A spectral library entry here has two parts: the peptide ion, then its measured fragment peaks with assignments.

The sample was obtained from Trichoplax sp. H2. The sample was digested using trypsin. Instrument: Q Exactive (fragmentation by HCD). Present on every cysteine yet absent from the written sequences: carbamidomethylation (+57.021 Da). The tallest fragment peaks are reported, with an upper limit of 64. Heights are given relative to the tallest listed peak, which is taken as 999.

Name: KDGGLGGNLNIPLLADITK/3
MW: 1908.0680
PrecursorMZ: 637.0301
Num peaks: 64
136.075 157
143.117 53
147.112 120 y1
172.070 34 int GN
173.055 62 int DG
173.128 44
183.112 35
183.149 355 int IP-CO
185.055 41
185.091 30
200.139 134 int NL-CO
201.123 100 int DI-CO
211.143 224 int IP
215.137 38 int IT
217.081 31
219.148 53
228.134 135 int NL
229.116 39 int DI
230.076 242 int DGG
233.164 42
247.143 37
248.160 105 y2
285.155 47 int GNL
300.155 58 int LAD
315.166 31
324.227 43 int IPL
354.178 33
361.242 51 y3
376.185 37
385.246 47
393.221 32
401.197 33
433.215 39
435.767 420 y8^2
438.201 40
439.194 35
441.225 34
455.228 39 b10-NH3^2
463.737 34 b10^2
464.285 98
471.252 46 b5
476.272 36 y4
499.811 39
506.303 39
510.293 255 int PLLAD
520.277 45 b11^2
528.277 35 b6
547.306 107 y5
569.305 46
578.229 41
623.370 53 int PLLADI
660.394 298 y6
699.339 203 b8
773.475 158 y7
783.953 36
806.412 42
807.409 48
812.423 114 b9
870.526 999 y8
909.439 110 b10-NH3
926.463 446 b10
998.625 285
1039.552 135 b11
1224.537 35
Reliability: very high, 99%

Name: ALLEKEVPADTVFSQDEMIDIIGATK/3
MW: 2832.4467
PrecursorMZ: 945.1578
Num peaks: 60
130.086 116 y1-NH3
136.075 466
147.112 175 y1
157.133 108 a2
159.077 131
159.091 196
169.097 136 int PA
175.118 179
183.149 197
185.128 132 b2
185.164 119
187.107 114
199.073 115
201.085 116
201.122 120 int TV
207.112 118
215.102 108
216.098 93 int SQ
218.783 90
229.094 87
229.118 138 int EV
240.132 94 int EK-H2O
242.145 90
243.132 100 int LE
244.091 106 int QD
248.160 147 y2
258.145 162 int EK
261.969 108
284.123 463 int PAD
298.210 102 b3
319.196 150 y3
328.186 533
358.205 106 y4-H2O
367.160 240
376.218 752 y4
397.206 205 int EVPA
453.207 128
483.246 100
489.301 374 y5
493.373 104
553.274 98
581.264 189
584.318 408 b11^2
602.390 125 y6
646.266 102
684.388 121 b6
717.409 406 y7
783.457 999 b7
830.494 235 y8
927.479 154
937.443 158
939.435 122
1090.562 116 y10
1149.604 216 b11-H2O
1153.514 157
1167.631 169 b11
1205.597 410 y11
1283.592 145
1420.684 171 y13
1520.721 136
Reliability: very high, 99%

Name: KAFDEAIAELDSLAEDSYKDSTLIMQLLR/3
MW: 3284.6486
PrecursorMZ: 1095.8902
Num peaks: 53
306.855 115
329.198 110 b3-H2O
358.156 126
427.221 133
461.234 242
462.235 596 b4
498.257 512
529.359 115
574.394 143
587.301 274
591.275 152 b5
634.319 136 a6
644.321 935
660.387 293 y5
662.309 220 b6
757.403 530
775.401 592 b7
776.388 146
784.421 177 y13^2
846.429 173 b8
870.484 154
903.425 146 b17^2
991.463 195
1042.033 277 y18^2
1074.634 493 y9
1090.562 198 y19-H2O^2
1104.535 177
1156.599 240
1189.659 793 y10
1217.645 158
1220.607 266 y21^2
1221.594 138
1256.129 999 y22^2
1304.672 263
1312.678 427 y23^2
1317.748 219 y11
1348.187 493 y24^2
1403.690 184 b13
1412.716 163 y25^2
1413.210 534 y25^2 iso1
1417.732 539
1470.233 158 y26^2
1471.229 172
1543.758 266 y27^2
1544.228 138
1567.865 170 y13
1579.288 186 y28^2
1580.266 177
1587.844 561
1588.871 214
1682.874 178 y14
1882.954 188 y16
2426.060 182
Reliability: very high, 99%

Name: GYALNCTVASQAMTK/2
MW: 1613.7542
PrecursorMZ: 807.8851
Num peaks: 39
129.102 67 y1-H2O
130.086 53 y1-NH3
136.075 204 imm(Y)
147.112 66 y1
157.133 48 int AL-CO
175.118 51
185.128 74 int AL
193.097 515 a2
199.108 38
221.092 669 b2
228.134 54 int LN
230.148 45 y2-H2O
248.160 179 y2
263.039 35
275.080 48 int NC
278.905 35
287.133 60 int ASQ
292.129 999 b3
299.170 41 int ALN
344.128 51
355.192 39
361.149 69
372.841 39
379.200 178 y3
450.235 64 y4
474.232 68
482.302 38
502.225 51 b5-NH3
555.256 39
636.321 87
665.327 244 y6
666.320 59
736.363 467 y7
835.436 271 y8
936.480 331 y9
1096.503 217 y10
1166.588 44
1210.558 354 y11
1212.537 41
Reliability: very high, 99%

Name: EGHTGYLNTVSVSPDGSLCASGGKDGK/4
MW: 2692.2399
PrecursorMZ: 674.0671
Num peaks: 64
186.123 143 y2-H2O
187.108 338 y2-NH3
198.087 232 int NT-H2O
201.123 108 int TV
204.134 426 y2
213.087 162 int PD
216.097 126 int NT
259.108 144
270.109 134 int PDG
270.144 102
274.139 210 int SVS
276.134 515
300.120 106 int SPD
303.177 131
319.161 200 y3
324.128 87 b3
339.129 104
357.139 120 int SPDG
390.178 217
416.262 136
461.249 89
469.211 227
478.216 504 b9-H2O^2
487.221 226 b9^2
489.245 92
504.746 109
513.753 194
561.304 158
562.265 110
562.759 119
568.771 221 y12^2
571.271 138 b11-H2O^2
626.282 121 y13^2
627.251 230 b6-H2O
645.261 218 b6
648.329 318 y7
657.406 105
665.738 91
665.810 147 y14-H2O^2
709.320 185 y15-H2O^2
718.326 999 y15^2
719.354 361
740.335 164 b7-H2O
758.344 360 b7
767.866 154 y16^2
802.366 123 y17-H2O^2
811.377 649 y17^2
854.381 110 b8-H2O
859.462 609
860.910 136 y18^2
872.389 245 b8
879.404 310 y9
880.394 147
937.414 88
955.427 352 b9-H2O
958.532 135
973.432 274 b9
992.476 108 y10
1072.573 503
1121.376 96
1136.518 181
1137.542 93
1141.529 99 b11-H2O
1348.614 181 y14
Reliability: very high, 99%